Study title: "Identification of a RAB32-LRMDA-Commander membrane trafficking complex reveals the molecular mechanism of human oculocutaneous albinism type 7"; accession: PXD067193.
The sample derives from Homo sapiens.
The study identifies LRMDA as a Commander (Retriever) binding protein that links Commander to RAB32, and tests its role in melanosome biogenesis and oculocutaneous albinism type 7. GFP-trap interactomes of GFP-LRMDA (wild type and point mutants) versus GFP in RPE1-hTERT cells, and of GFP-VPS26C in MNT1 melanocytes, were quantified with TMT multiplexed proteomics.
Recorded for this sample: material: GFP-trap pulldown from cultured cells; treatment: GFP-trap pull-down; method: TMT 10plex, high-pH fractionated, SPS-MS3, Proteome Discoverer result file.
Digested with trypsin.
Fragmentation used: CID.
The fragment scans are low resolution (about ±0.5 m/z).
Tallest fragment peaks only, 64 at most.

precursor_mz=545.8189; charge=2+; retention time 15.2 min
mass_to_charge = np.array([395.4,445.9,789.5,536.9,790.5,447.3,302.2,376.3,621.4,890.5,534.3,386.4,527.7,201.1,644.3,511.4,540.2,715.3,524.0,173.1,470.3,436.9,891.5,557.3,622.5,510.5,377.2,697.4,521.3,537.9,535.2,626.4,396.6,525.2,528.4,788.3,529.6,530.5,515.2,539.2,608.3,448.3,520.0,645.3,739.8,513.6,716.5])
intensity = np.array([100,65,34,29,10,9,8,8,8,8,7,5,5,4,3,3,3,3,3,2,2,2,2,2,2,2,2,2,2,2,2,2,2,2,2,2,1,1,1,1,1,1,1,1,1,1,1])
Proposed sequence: TVTPASSAK[+229.1629] - 0.99
Modified residues: a TMT 6/10/11-plex tag on K9; Monoisotopic mass: 1089.6233 Da; Precursor mass error: -0.0 ppm; Bond coverage: 6 of 8; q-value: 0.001
Fragment assignments: [(173.1, "a(2)"), (201.1, "b(2)"), (302.2, "b(3)"), (376.3, "y(1)"), (377.2, "y(1) 13C"), (395.4, "y(6)(2+)"), (445.9, "y(7)(2+)"), (447.3, "y(2)"), (448.3, "y(2) 13C"), (470.3, "b(5)"), (534.3, "y(3)"), (535.2, "y(3) 13C"), (536.9, "prec-18(2+)"), (540.2, "b(6)-17"), (557.3, "b(6)"), (621.4, "y(4)"), (622.5, "y(4) 13C"), (644.3, "b(7)"), (645.3, "b(7) 13C"), (715.3, "b(8)"), (716.5, "b(8) 13C"), (789.5, "y(6)"), (790.5, "y(6) 13C"), (890.5, "y(7)"), (891.5, "y(7) 13C")]